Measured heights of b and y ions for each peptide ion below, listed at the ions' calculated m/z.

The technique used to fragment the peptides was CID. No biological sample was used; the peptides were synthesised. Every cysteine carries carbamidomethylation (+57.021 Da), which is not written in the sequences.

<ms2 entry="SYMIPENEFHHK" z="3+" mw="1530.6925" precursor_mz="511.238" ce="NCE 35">
<mz_values>147.11 211.12 251.10 284.17 349.17 382.14 406.20 495.23 519.24 568.30 575.79 641.31 693.30 697.34 721.32 722.84 811.38 835.37 940.43 964.41 1037.48</mz_values>
<intensity_values>1 1 12 1 1 4 1 3 8 1 15 100 1 1 1 1 1 1 1 1 1</intensity_values>
<annotation>"y(1)" "y(3)²⁺" "b(2)" "y(2)" "y(5)²⁺" "b(3)" "y(6)²⁺" "b(4)" "y(8)²⁺" "y(4)" "y(9)²⁺" "y(10)²⁺" "b(11)²⁺" "y(5)" "b(6)" "y(11)²⁺" "y(6)" "b(7)" "y(7)" "b(8)" "y(8)"</annotation>
</ms2>

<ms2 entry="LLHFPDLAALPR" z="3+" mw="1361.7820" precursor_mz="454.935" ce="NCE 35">
<mz_values>136.59 175.12 193.13 227.18 228.65 256.15 264.17 272.17 304.68 320.71 362.19 364.23 378.22 385.26 418.74 426.75 456.29 489.77 500.28 511.30 527.33 546.32 568.81 594.84 608.36 625.36 640.41 723.38 755.44 836.47 852.49 907.50 978.54 999.56 1091.62</mz_values>
<intensity_values>1 13 3 5 15 8 42 83 1 10 19 5 2 100 80 9 1 74 4 5 76 32 6 1 2 4 7 38 1 40 1 13 10 1 1</intensity_values>
<annotation>"y(2)²⁺" "y(1)" "y(3)²⁺" "b(2)" "y(4)²⁺" "b(4)²⁺" "y(5)²⁺" "y(2)" "b(5)²⁺" "y(6)²⁺" "b(6)²⁺" "b(3)" "y(7)²⁺" "y(3)" "b(7)²⁺" "y(8)²⁺" "y(4)" "b(9)²⁺" "y(9)²⁺" "b(4)" "y(5)" "b(10)²⁺" "y(10)²⁺" "b(11)²⁺" "b(5)" "y(11)²⁺" "y(6)" "b(6)" "y(7)" "b(7)" "y(8)" "b(8)" "b(9)" "y(9)" "b(10)"</annotation>
</ms2>

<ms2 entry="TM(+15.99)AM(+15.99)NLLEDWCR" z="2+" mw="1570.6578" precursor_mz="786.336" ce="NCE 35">
<mz_values>249.09 320.13 335.15 467.16 496.24 521.23 553.26 581.21 626.78 636.26 662.29 694.29 735.81 765.30 807.37 878.38 936.42 991.47 1051.44 1105.51 1237.52 1252.54 1323.58 1397.55 1470.62</mz_values>
<intensity_values>8 6 18 11 1 49 2 13 3 83 12 40 7 100 17 98 26 20 22 30 8 15 48 8 1</intensity_values>
<annotation>"b(2)" "b(3)" "y(2)" "b(4)" "y(7)²⁺" "y(3)" "y(8)²⁺" "b(5)" "y(9)²⁺" "y(4)" "y(10)²⁺" "b(6)" "y(11)²⁺" "y(5)" "b(7)" "y(6)" "b(8)" "y(7)" "b(9)" "y(8)" "b(10)" "y(9)" "y(10)" "b(11)" "y(11)"</annotation>
</ms2>

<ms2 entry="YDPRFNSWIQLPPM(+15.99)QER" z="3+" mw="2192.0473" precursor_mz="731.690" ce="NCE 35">
<mz_values>216.61 266.63 279.10 304.16 338.66 340.16 387.18 397.19 432.22 443.73 507.76 532.25 533.74 564.30 579.26 590.28 654.31 657.34 676.31 679.32 710.85 759.38 773.36 793.36 831.41 880.39 881.42 886.45 909.46 945.45 957.99 1009.98 1014.50 1015.50 1066.47 1127.59 1179.56 1307.62 1420.70</mz_values>
<intensity_values>1 1 1 1 1 1 24 1 1 3 4 1 3 1 1 7 21 4 6 1 100 4 79 1 1 1 1 9 2 1 2 2 7 3 3 1 3 3 7</intensity_values>
<annotation>"y(3)²⁺" "b(4)²⁺" "b(2)" "y(2)" "y(5)²⁺" "b(5)²⁺" "y(6)²⁺" "b(6)²⁺" "y(3)" "y(7)²⁺" "y(8)²⁺" "b(4)" "b(8)²⁺" "y(9)²⁺" "y(4)" "b(9)²⁺" "b(10)²⁺" "y(10)²⁺" "y(5)" "b(5)" "b(11)²⁺" "b(12)²⁺" "y(6)" "b(6)" "y(13)²⁺" "b(7)" "b(14)²⁺" "y(7)" "y(14)²⁺" "b(15)²⁺" "y(15)²⁺" "b(16)²⁺" "y(8)" "y(16)²⁺" "b(8)" "y(9)" "b(9)" "b(10)" "b(11)"</annotation>
</ms2>

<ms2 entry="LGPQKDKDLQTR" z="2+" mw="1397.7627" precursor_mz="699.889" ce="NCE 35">
<mz_values>268.17 276.17 320.18 396.22 404.23 438.23 498.28 502.28 517.31 524.32 562.31 566.31 612.83 614.84 632.34 639.35 643.35 760.43 767.44 875.46 882.47 995.55 1003.55 1123.61 1131.61 1224.66 1228.66 1285.69</mz_values>
<intensity_values>1 2 1 7 3 1 1 3 63 5 2 3 1 100 16 13 43 38 8 46 28 4 25 3 3 3 1 1</intensity_values>
<annotation>"b(3)" "y(2)" "b(6)²⁺" "b(4)" "y(3)" "y(7)²⁺" "b(9)²⁺" "y(8)²⁺" "y(4)" "b(5)" "b(10)²⁺" "y(9)²⁺" "b(11)²⁺" "y(10)²⁺" "y(5)" "b(6)" "y(11)²⁺" "y(6)" "b(7)" "y(7)" "b(8)" "b(9)" "y(8)" "b(10)" "y(9)" "b(11)" "y(10)" "y(11)"</annotation>
</ms2>

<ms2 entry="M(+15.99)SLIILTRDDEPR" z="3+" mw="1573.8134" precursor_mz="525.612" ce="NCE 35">
<mz_values>175.12 201.11 235.07 258.62 272.17 316.14 348.16 394.19 401.21 444.71 461.24 472.78 516.24 530.30 557.80 574.33 587.81 614.34 631.27 652.33 670.88 687.41 700.86 714.40 787.37 788.46 888.42 944.56 1001.50 1059.59 1174.61 1227.67 1303.66</mz_values>
<intensity_values>3 1 17 1 54 1 26 5 9 24 13 9 17 3 83 4 6 100 7 13 46 4 1 34 1 2 1 1 1 1 1 1 1</intensity_values>
<annotation>"y(1)" "y(3)²⁺" "b(2)" "y(4)²⁺" "y(2)" "y(5)²⁺" "b(3)" "y(6)²⁺" "y(3)" "y(7)²⁺" "b(4)" "b(8)²⁺" "y(4)" "b(9)²⁺" "y(9)²⁺" "b(5)" "b(10)²⁺" "y(10)²⁺" "y(5)" "b(11)²⁺" "y(11)²⁺" "b(6)" "b(12)²⁺" "y(12)²⁺" "y(6)" "b(7)" "y(7)" "b(8)" "y(8)" "b(9)" "b(10)" "y(10)" "b(11)"</annotation>
</ms2>

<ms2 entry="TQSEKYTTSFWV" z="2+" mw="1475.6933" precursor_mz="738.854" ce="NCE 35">
<mz_values>230.11 304.17 317.15 369.18 446.19 451.23 470.22 513.74 516.26 538.27 574.28 587.27 624.30 639.31 680.31 688.33 838.39 903.42 939.44 1026.47 1031.52 1160.56 1173.54 1247.59 1359.62 1375.65</mz_values>
<intensity_values>4 24 2 1 5 6 2 1 1 5 12 8 6 9 100 2 14 5 14 16 4 2 70 19 1 1</intensity_values>
<annotation>"b(2)" "y(2)" "b(3)" "b(6)²⁺" "b(4)" "y(3)" "b(8)²⁺" "b(9)²⁺" "y(8)²⁺" "y(4)" "b(5)" "b(10)²⁺" "y(10)²⁺" "y(5)" "b(11)²⁺" "y(11)²⁺" "b(7)" "y(7)" "b(8)" "b(9)" "y(8)" "y(9)" "b(10)" "y(10)" "b(11)" "y(11)"</annotation>
</ms2>

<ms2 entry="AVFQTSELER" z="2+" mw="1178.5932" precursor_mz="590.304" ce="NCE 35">
<mz_values>171.11 175.12 304.16 317.16 318.18 417.25 431.72 446.24 505.25 546.29 547.29 554.79 633.32 634.32 734.37 763.36 862.43 876.45 1005.49 1009.49 1108.56</mz_values>
<intensity_values>1 2 7 1 5 8 2 7 100 9 14 2 25 7 37 3 19 5 7 25 1</intensity_values>
<annotation>"b(2)" "y(1)" "y(2)" "y(5)²⁺" "b(3)" "y(3)" "y(7)²⁺" "b(4)" "y(8)²⁺" "y(4)" "b(5)" "y(9)²⁺" "y(5)" "b(6)" "y(6)" "b(7)" "y(7)" "b(8)" "b(9)" "y(8)" "y(9)"</annotation>
</ms2>

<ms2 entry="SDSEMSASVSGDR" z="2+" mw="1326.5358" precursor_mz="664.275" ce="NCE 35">
<mz_values>203.07 290.10 290.15 346.17 347.17 389.69 419.14 434.20 455.21 519.73 533.27 550.18 563.25 620.30 637.21 691.34 708.25 778.37 795.28 894.35 909.41 981.38 1038.40 1038.45 1125.48 1153.43 1240.51</mz_values>
<intensity_values>2 6 6 1 34 1 12 96 1 14 38 31 28 100 24 56 32 95 12 22 44 17 11 11 5 4 1</intensity_values>
<annotation>"b(2)" "b(3)" "y(2)" "y(7)²⁺" "y(3)" "y(8)²⁺" "b(4)" "y(4)" "y(9)²⁺" "y(10)²⁺" "y(5)" "b(5)" "y(11)²⁺" "y(6)" "b(6)" "y(7)" "b(7)" "y(8)" "b(8)" "b(9)" "y(9)" "b(10)" "b(11)" "y(10)" "y(11)" "b(12)" "y(12)"</annotation>
</ms2>